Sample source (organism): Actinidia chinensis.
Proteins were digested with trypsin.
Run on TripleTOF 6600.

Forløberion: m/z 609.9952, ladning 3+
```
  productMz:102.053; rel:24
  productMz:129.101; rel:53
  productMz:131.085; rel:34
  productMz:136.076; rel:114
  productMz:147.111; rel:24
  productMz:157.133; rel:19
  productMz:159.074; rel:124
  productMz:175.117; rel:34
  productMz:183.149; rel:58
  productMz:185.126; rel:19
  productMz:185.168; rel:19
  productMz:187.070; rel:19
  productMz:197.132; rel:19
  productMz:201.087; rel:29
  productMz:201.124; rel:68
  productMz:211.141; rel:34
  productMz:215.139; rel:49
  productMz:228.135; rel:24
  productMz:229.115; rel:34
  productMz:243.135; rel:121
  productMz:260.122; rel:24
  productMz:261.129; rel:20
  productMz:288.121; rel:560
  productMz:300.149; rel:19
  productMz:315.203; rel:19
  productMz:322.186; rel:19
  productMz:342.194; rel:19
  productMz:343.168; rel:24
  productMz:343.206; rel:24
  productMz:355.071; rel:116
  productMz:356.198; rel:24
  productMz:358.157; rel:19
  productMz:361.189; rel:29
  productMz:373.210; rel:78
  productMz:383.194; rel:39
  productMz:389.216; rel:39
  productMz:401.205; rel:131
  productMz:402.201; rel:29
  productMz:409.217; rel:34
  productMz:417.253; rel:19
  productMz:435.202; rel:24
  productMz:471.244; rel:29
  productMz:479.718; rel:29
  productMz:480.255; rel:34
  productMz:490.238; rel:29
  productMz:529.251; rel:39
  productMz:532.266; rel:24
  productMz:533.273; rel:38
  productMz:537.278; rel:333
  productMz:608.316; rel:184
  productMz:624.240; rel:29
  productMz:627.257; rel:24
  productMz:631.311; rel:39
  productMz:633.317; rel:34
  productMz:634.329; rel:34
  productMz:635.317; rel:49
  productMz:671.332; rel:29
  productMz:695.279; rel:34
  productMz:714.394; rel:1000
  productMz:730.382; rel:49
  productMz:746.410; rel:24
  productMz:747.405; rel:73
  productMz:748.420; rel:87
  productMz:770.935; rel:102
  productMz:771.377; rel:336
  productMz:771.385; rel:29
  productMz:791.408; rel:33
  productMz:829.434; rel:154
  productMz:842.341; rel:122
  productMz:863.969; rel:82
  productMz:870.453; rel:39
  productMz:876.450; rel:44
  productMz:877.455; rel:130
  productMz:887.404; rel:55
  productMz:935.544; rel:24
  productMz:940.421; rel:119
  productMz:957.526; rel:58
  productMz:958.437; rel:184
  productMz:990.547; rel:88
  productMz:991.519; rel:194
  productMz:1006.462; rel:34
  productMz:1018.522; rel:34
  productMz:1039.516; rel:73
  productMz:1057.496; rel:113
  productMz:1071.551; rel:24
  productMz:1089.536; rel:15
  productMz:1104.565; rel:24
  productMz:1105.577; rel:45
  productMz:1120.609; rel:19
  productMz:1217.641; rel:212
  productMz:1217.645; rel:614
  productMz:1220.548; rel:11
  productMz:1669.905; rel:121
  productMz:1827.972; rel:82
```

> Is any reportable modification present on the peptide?
No modifications to list.

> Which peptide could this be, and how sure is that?
TGEIPIPYKPDIDIEK
Posterior probability: 0.99

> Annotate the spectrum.
y1-H2O = 129.10, imm. Y = 136.08, y1 = 147.11, b2 = 159.07, a3 = 260.12, b3 = 288.12, a4 = 373.21, b4-H2O = 383.19, internal-PYK = 389.22, b4 = 401.21, internal-IDIE = 471.24, b5-H2O = 480.26, y12++ = 714.39, y13++ = 770.94, y7 = 829.43, y15++ = 863.97, y8 = 957.53, y10 = 1217.64, y14 = 1669.91, parent = 1827.97

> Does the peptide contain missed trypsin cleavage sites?
Count: 0.